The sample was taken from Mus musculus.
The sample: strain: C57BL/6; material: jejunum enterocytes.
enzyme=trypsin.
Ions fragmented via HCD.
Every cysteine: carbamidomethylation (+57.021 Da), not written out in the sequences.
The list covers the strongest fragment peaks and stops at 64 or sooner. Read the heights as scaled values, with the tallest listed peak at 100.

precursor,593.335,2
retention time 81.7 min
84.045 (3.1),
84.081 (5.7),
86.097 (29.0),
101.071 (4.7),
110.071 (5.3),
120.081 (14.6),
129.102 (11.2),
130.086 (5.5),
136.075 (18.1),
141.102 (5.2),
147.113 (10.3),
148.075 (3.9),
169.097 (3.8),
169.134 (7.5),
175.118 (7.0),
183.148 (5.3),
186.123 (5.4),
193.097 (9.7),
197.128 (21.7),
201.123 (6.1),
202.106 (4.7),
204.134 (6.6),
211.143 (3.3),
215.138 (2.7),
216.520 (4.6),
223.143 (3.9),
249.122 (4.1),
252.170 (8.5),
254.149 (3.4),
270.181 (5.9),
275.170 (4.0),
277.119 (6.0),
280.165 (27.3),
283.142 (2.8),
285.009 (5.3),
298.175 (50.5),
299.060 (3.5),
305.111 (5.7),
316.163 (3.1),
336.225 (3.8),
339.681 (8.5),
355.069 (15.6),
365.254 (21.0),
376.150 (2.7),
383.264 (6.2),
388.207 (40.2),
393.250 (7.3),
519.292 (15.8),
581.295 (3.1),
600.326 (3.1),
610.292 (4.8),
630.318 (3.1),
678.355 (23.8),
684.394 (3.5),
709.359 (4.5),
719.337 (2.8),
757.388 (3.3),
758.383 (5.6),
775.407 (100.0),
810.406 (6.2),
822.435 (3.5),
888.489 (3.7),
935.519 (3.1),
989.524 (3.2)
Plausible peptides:
1. [Delta:H(2)C(2)]-LGTLPPAFSTR (0.85)
Calculated monoisotopic mass: 1184.6554 Da; Backbone bonds with an ion: 5 of 10; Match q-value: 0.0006
Ions assigned: L/I immonium 86.097, F immonium 120.081, internal PA-CO 141.102, internal PA 169.097, a2 169.134, y1 175.118, internal LP-CO 183.148, b2 197.128, internal LP 211.143, internal TL 215.138, a3 270.181, b3-H2O 280.165, b3 298.175, internal PAF 316.163, y6^2 339.681, y7^2 388.207, b4-H2O 393.250, y6 678.355, y7-NH3 758.383, y7 775.407, y8 888.489